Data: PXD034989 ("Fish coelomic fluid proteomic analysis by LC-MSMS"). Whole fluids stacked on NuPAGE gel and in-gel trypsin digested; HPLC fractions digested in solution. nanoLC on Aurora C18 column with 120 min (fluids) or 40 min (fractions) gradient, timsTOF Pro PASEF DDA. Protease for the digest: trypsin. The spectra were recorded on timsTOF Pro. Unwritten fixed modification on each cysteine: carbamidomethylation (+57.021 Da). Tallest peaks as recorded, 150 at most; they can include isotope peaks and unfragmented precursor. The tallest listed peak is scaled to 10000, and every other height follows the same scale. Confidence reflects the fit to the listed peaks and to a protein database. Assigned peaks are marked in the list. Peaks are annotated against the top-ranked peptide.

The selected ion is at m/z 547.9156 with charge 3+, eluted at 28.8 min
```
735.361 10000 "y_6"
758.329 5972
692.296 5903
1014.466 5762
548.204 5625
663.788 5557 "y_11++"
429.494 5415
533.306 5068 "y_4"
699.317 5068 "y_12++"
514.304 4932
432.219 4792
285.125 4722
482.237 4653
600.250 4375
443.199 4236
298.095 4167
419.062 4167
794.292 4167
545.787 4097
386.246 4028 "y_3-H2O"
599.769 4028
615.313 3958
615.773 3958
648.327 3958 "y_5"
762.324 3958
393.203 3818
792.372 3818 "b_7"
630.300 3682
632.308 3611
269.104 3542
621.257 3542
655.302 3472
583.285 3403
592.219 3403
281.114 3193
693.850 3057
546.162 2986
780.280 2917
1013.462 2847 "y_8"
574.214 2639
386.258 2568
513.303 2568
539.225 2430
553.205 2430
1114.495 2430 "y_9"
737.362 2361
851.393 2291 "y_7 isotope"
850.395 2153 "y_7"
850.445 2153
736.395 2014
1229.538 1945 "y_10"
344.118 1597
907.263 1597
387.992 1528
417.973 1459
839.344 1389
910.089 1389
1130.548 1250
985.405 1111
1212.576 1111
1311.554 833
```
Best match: FPAPDTYDSDETRK
ID confidence: 0.99
Modifications: none | Calculated mass: 1640.7318 Da | Mass error: -4.2 ppm | Observed mass: 1640.725 Da | Residues whose order the peaks leave open: F1-P2, E11-K14